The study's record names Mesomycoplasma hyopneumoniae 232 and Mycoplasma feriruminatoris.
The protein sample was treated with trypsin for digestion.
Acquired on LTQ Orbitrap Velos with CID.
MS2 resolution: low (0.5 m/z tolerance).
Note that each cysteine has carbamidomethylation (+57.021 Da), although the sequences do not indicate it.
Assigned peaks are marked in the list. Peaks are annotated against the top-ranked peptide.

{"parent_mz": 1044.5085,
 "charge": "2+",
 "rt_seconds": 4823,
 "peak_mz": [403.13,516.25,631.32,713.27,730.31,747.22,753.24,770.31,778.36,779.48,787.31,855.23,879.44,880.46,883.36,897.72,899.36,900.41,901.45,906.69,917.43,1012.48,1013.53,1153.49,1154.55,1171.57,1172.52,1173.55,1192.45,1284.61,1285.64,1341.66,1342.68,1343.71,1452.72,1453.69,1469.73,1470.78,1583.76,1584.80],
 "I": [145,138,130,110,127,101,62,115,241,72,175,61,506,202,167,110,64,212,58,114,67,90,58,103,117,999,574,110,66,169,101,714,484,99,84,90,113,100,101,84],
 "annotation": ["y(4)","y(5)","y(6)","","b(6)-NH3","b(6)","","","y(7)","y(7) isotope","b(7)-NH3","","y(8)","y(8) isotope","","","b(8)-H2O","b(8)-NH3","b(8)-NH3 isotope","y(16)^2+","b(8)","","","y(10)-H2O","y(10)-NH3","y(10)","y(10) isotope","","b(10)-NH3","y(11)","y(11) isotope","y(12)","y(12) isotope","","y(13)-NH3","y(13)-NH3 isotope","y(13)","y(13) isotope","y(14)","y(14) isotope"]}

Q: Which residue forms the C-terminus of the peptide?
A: Lysine (K).

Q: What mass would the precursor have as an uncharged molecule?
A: 2087.002 Da, where the mass equals 2 times (m/z − 1.00728).

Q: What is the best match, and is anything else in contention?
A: YINNNQGIEYTFDIANAK
Certainty: firm, 99%

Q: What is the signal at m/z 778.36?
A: The peak at m/z 778.36 comes from y(7), that is, the last 7 residues (FDIANAK), charge 1+.

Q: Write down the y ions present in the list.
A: y4, y5, y6, y7, y8, y10, y11, y12, y13, y14 and y16.